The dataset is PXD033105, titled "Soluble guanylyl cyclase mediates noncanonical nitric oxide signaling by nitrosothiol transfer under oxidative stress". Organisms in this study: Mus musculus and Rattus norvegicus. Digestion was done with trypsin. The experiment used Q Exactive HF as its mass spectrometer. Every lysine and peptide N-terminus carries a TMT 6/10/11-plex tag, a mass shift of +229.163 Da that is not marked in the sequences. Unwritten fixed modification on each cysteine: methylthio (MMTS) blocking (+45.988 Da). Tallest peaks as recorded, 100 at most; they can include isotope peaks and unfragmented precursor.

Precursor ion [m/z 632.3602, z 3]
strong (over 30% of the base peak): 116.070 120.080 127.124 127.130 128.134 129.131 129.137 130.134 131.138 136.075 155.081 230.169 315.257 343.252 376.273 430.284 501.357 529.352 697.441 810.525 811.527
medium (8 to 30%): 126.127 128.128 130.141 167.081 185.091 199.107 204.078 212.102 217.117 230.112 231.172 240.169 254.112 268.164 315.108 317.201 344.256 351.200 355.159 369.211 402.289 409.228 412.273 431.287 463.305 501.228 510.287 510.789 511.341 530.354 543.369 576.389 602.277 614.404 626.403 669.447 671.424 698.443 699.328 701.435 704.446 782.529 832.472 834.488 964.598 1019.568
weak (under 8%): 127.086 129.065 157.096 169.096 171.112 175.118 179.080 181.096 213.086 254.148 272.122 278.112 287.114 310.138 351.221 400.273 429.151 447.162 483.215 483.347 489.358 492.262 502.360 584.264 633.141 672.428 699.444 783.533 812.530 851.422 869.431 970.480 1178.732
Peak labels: y1 116.070; y2 217.117; b1 343.252; b2 430.284; b3 529.352; b4 626.403; b5 697.441; b6 810.525; b8 964.598; b10 1178.732; y2-H2O 199.107; y6-H2O 602.277; y7-H2O 699.328; y10-H2O 970.480; b2-H2O 412.273; b3-H2O 511.341; a1 315.257; a2 402.289; a3 501.357; a5 669.447; a6 782.529; internal-PG-CO 127.086; internal-PG 155.081; internal-PS-CO 157.096; internal-PS-H2O 167.081; internal-PA 169.096; internal-GL 171.112; internal-PS 185.091; internal-TQ-H2O 212.102; internal-TQ 230.112; internal-PSS-H2O 254.112; internal-VPA 268.164; internal-PSS 272.122; internal-PGLT 369.211; internal-PSSTQ 501.228; cleaved tag 230.169; reporter 126.127; reporter 127.124; reporter 127.130; reporter 128.128; reporter 128.134; reporter 129.131; reporter 129.137; reporter 130.134; reporter 130.141; reporter 131.138; cleaved tag isotope 231.172; b1 isotope 344.256; b2 isotope 431.287; a3 isotope 502.360; b3 isotope 530.354; b5 isotope 698.443; b5 2nd isotope 699.444; a6 isotope 783.533; b6 isotope 811.527; b6 2nd isotope 812.530
Shortlist: {"ISVPALPGLTPSSTQTP": "almost certain"}
PTMs: only the fixed ones
Molecular formula: C82[13C]4H144N19[15N]O27
Calculated mass: 1894.0614 Da
Share of listed intensity explained: 75%
Backbone bonds with an ion: 10 of 16
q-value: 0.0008
Protein's organism: Rattus norvegicus
Measured neutral mass: 1894.059 Da